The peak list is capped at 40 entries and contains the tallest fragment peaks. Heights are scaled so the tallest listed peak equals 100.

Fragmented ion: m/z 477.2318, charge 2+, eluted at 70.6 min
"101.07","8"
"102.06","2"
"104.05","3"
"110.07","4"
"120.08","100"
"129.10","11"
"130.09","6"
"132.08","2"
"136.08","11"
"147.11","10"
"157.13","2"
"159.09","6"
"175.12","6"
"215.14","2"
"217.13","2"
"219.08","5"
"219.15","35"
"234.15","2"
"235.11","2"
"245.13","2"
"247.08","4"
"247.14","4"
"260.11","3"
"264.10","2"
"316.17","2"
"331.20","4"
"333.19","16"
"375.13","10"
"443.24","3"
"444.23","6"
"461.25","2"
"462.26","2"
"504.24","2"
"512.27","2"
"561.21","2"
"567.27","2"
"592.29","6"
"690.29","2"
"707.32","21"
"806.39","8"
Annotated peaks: y1 (147.11); y2 (333.19); y3 (461.25); y4 (592.29); y5 (707.32); y6 (806.39); b2 (247.14); y1-18 (129.10); y1-17 (130.09); y2-17 (316.17); y3-18 (443.24); y3-17 (444.23); y5-17 (690.29); a2 (219.15); int(DM-28) (219.08); int(DM) (247.08); int(MQ) (260.11); int(DMQ) (375.13); int(DMQW) (561.21); imm. Q (101.07); imm. M (104.05); imm. F (120.08); imm. W (159.09)
Sequence: FVDMQWK [99%]
Modified residues: none
Molecular formula: C45H64N10O11S
Calculated monoisotopic mass: 952.4477 Da
Precursor error: +1.4 ppm
Matched intensity: 84%
Cleavages seen: 6 of 6
Protein's organism: Bombyx mori
Precursor neutral mass: 952.449 Da
Residues the ladder does not order: none

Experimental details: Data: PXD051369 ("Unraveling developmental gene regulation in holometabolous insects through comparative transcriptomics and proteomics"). The material is from Bombyx mori. The sample: material: whole animal; time: pupa, day 3 post-pupation; stage: pupa. Protease for the digest: trypsin. Run on Orbitrap Exploris 480, fragmented with HCD.